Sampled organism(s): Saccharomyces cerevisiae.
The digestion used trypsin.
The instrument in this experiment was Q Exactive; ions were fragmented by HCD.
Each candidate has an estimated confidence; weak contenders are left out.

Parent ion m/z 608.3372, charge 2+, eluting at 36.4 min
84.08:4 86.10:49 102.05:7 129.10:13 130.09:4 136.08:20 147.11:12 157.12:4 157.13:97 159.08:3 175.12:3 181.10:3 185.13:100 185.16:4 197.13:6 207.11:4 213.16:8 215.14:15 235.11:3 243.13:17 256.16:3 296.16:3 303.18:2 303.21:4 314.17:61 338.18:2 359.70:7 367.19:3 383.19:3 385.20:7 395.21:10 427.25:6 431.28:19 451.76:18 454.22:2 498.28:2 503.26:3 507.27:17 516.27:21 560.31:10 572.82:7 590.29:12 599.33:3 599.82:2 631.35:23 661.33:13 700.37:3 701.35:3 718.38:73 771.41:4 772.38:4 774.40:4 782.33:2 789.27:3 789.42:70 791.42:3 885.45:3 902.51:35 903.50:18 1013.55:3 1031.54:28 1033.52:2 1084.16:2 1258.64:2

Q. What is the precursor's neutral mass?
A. Applying (m/z − 1.00728) × 2 yields 1214.660 Da.

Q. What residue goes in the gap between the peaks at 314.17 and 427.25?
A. With a residue mass of 113.08, leucine or isoleucine (L/I) matches the gap of 113.08.

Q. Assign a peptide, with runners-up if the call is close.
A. ALELASAEQRK
Match probability: 0.99

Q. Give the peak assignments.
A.
147.11: y1
303.21: y2
431.28: y3
560.31: y4
631.35: y5
718.38: y6
359.70: y6++
789.42: y7
395.21: y7++
902.51: y8
451.76: y8++
1031.54: y9
516.27: y9++
572.82: y10++
185.13: b2
314.17: b3
427.25: b4
498.28: b5
129.10: y1-H2O
130.09: y1-NH3
700.37: y6-H2O
701.35: y6-NH3
771.41: y7-H2O
772.38: y7-NH3
1013.55: y9-H2O
507.27: y9-H2O++
296.16: b3-H2O
157.13: a2
599.33: precursor-H2O++
599.82: precursor-NH3++
159.08: internal AS
215.14: internal LE-CO
243.13: internal LE
84.08: Imm-K-NH3
86.10: Imm-L/I
102.05: Imm-E